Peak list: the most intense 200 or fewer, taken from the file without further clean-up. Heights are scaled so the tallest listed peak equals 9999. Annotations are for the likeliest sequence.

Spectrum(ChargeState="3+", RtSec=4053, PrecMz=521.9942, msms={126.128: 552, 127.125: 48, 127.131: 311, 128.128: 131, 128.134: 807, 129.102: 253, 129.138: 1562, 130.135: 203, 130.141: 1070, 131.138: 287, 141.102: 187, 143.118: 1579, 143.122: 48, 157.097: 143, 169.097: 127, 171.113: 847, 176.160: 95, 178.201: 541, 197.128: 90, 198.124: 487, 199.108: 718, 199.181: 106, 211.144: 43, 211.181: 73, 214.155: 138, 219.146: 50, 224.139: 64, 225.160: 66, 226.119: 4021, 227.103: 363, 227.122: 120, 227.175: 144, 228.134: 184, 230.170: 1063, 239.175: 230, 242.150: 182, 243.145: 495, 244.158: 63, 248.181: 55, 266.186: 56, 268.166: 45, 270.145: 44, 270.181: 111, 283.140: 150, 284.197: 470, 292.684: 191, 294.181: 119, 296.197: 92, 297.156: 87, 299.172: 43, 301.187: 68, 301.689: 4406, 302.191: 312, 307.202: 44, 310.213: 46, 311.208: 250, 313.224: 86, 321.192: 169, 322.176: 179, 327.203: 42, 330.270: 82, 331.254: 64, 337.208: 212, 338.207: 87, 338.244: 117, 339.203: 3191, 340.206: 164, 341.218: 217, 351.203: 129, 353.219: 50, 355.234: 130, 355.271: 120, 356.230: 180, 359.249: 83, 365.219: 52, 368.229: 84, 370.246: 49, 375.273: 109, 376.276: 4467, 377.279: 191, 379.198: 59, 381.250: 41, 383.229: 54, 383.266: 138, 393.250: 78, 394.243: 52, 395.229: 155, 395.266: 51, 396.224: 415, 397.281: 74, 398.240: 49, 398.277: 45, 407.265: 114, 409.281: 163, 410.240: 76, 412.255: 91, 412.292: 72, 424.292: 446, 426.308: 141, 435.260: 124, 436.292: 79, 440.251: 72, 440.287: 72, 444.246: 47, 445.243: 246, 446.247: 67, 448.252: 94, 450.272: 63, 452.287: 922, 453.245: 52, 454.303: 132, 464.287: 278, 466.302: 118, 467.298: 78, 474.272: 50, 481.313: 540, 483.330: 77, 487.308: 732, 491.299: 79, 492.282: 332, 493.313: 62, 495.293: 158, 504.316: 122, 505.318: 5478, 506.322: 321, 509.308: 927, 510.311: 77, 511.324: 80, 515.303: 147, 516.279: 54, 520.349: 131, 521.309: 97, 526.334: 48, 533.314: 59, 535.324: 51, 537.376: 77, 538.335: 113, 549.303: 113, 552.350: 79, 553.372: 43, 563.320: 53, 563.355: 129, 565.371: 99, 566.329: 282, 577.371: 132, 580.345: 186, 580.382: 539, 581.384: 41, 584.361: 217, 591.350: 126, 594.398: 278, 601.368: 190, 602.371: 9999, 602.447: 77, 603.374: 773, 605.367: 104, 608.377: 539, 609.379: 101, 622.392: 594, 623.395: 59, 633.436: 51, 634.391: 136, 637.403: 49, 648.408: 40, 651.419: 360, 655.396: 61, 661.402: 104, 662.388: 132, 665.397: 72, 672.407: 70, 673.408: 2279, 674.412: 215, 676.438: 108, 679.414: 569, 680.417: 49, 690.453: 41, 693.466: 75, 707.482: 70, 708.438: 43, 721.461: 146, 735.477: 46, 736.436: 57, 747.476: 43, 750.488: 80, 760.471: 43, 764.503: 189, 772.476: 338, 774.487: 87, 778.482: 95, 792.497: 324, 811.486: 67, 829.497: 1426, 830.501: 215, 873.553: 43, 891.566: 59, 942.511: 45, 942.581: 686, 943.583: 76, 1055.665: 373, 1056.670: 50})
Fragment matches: 602.37 [y3+], 505.32 [y2+], 376.28 [y1+], 301.69 [y3++], 226.12 [int(PQ)], 339.20 [int(LPQ)], 673.41 [y4+], 143.12 [a2+], 129.14 [reporter], 829.50 [y6+], 130.14 [reporter], 230.17 [intact tag], 509.31 [b5+], 452.29 [int(LLPQ)], 171.11 [b2+], 128.13 [reporter], 603.37 [y3+ isotope], 487.31 [y2-H2O+], 199.11 [int(PE-CO)], 942.58 [y7+], 622.39 [b6+], 126.13 [reporter], 481.31 [a5+], 608.38 [int(PQLLGV)], 198.12 [int(PQ-CO)], 284.20 [b3+], 1055.67 [y8+], 227.10 [int(PE)], 772.48 [y5+], 492.28 [b5-NH3+], 792.50 [b8+], 506.32 [y2+ isotope], 302.19 [y3++ isotope], 127.13 [reporter], 131.14 [reporter], 594.40 [a6+], 129.10 [int(GV-CO)], 584.36 [y3-H2O+], 341.22 [int(LGVA)], 830.50 [y6+ isotope], 674.41 [y4+ isotope], 337.21 [y4++], 130.14 [reporter], 377.28 [y1+ isotope], 292.68 [y3-H2O++], 764.50 [a8+], 141.10 [int(AP-CO)], 228.13 [int(GVA)], 242.15 [int(QL)], 340.21 [int(LPQ) isotope], 227.18 [int(LL)], 157.10 [int(GV)], 383.27 [int(LLGV)], 214.16 [int(QL-CO)], 128.13 [reporter], 355.23 [int(QLL)], 169.10 [int(AP)], 227.12 [int(PQ) isotope], 270.18 [int(LGV)], 199.18 [int(LL-CO)], 605.37 [b6-NH3+], 609.38 [int(PQLLGV) isotope], 412.26 [int(QLLG)], 774.49 [b8-H2O+], 359.25 [y1-NH3+], 491.30 [b5-H2O+], 510.31 [b5+ isotope], 943.58 [y7+ isotope], 707.48 [a7+], 811.49 [y6-H2O+], 244.16 [y2-H2O++], 655.40 [y4-H2O+], 623.40 [b6+ isotope], 891.57 [b9+], 266.19 [b3-H2O+], 1056.67 [y8+ isotope], 127.13 [reporter], 735.48 [b7+], 268.17 [int(VAP)], 873.55 [b9-H2O+], 211.14 [int(LP)], 381.25 [b4+]
Possible sequences:
#1 GLLPQLLGVAPEK[TMT6plex], firm, 98%
Mods: a TMT 6/10/11-plex tag on K13
Precursor mass error: +0.6 ppm
Intensity explained: 81%

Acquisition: Sample species: Mus musculus. Experimental condition: run type: fraction series; material: liver; genotype: Hlcs floxed; time: 24 h fasted; tmt mix: eGFP-injected control and iCre-injected Hlcs liver knockout; fraction: 9. The digest was prepared with trypsin. The instrument was Orbitrap Fusion Lumos, and the fragmentation method was HCD.